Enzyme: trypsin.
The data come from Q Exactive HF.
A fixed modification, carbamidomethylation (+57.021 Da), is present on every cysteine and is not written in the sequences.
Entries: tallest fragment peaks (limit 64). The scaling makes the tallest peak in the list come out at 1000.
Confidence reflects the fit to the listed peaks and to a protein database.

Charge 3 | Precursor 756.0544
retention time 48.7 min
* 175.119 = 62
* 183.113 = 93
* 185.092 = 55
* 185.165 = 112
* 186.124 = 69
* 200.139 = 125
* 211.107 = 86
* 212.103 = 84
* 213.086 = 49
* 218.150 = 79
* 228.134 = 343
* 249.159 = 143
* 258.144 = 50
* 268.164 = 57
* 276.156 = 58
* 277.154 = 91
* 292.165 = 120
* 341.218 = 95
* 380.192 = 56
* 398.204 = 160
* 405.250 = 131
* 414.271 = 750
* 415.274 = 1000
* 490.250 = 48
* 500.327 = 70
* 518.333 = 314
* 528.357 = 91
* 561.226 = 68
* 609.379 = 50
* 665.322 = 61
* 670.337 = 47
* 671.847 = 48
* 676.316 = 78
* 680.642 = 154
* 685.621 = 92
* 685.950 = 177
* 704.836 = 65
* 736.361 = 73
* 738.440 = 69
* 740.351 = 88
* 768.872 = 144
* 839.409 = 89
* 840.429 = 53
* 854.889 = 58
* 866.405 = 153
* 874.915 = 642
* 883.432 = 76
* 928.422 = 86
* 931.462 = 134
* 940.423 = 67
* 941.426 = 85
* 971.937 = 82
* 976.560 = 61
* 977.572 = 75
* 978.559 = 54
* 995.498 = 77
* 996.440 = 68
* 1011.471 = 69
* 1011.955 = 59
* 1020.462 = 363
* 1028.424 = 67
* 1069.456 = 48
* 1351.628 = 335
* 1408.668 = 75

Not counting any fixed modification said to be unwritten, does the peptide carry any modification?
No, there is none to report.

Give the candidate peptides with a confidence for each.
1) IYKIPDGKPENQFAFNGEAK (0.99)

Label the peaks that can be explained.
  200.139 y2-H2O
  218.150 y2
  249.159 a2
  277.154 b2
  398.204 int PDGK
  405.250 b3
  500.327 b4-H2O
  518.333 b4
  665.322 y6
  676.316 y12^2
  736.361 y7
  740.351 y13^2
  768.872 y14^2
  866.405 y8-NH3
  874.915 y16^2
  883.432 y8
  931.462 y17^2
  995.498 y18^2
  1011.471 y9
  1351.628 y12

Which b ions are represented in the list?
b2, b3 and b4.

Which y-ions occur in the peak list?
y2, y6, y7, y8, y9, y12, y13, y14, y16, y17 and y18.

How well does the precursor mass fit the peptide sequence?
The mass error is -0.7 ppm, as the calculated m/z is 756.0549.